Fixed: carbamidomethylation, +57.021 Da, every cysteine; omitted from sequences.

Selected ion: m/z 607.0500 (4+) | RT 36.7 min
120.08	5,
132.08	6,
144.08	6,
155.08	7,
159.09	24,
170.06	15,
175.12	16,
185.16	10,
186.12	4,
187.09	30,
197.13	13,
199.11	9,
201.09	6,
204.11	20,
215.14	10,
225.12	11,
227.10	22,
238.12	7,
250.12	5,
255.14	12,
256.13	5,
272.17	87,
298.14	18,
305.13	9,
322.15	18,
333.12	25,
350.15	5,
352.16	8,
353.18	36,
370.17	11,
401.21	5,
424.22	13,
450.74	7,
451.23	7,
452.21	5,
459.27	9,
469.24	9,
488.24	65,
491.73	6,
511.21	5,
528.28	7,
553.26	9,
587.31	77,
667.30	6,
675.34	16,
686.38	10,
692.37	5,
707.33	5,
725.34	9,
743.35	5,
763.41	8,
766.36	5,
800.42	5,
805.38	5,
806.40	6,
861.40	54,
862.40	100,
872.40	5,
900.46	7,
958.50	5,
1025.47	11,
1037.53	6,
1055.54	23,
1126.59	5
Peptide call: ELQAEATVSGSPEAPGTNVVSEPR
P(correct): 0.99
Alternative assignments: -
Calculated monoisotopic mass: 2424.1769 Da | Mass error: -2.5 ppm | Intensity explained: 52% | Protein: UBX domain-containing protein 6 (UBXN6, Q9BZV1)
Fragment assignments:
120.08	5 (unassigned),
132.08	6 (unassigned),
144.08	6 (unassigned),
155.08	7 (internal-PG),
159.09	24 (unassigned),
170.06	15 (unassigned),
175.12	16 (y1),
185.16	10 (unassigned),
186.12	4 (unassigned),
187.09	30 (unassigned),
197.13	13 (unassigned),
199.11	9 (internal-PE-CO),
201.09	6 (internal-AE),
204.11	20 (unassigned),
215.14	10 (a2),
225.12	11 (b2-H2O),
227.10	22 (internal-PE),
238.12	7 (internal-PGT-H2O),
250.12	5 (unassigned),
255.14	12 (y2-NH3),
256.13	5 (internal-PGT),
272.17	87 (y2),
298.14	18 (internal-PEA),
305.13	9 (unassigned),
322.15	18 (unassigned),
333.12	25 (unassigned),
350.15	5 (unassigned),
352.16	8 (unassigned),
353.18	36 (b3-H2O),
370.17	11 (internal-PGTN),
401.21	5 (y3),
424.22	13 (b4-H2O),
450.74	7 (unassigned),
451.23	7 (unassigned),
452.21	5 (internal-PEAPG),
459.27	9 (unassigned),
469.24	9 (internal-PGTNV),
488.24	65 (y4),
491.73	6 (unassigned),
511.21	5 (unassigned),
528.28	7 (y10++),
553.26	9 (b5-H2O),
587.31	77 (y5),
667.30	6 (unassigned),
675.34	16 (unassigned),
686.38	10 (y6),
692.37	5 (unassigned),
707.33	5 (unassigned),
725.34	9 (b7-H2O),
743.35	5 (b7),
763.41	8 (unassigned),
766.36	5 (unassigned),
800.42	5 (y7),
805.38	5 (unassigned),
806.40	6 (unassigned),
861.40	54 (unassigned),
862.40	100 (unassigned),
872.40	5 (unassigned),
900.46	7 (unassigned),
958.50	5 (y9),
1025.47	11 (unassigned),
1037.53	6 (y10-H2O),
1055.54	23 (y10),
1126.59	5 (y11)

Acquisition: Material from Homo sapiens was analysed. Enzyme: trypsin. Precursor fragmentation: HCD.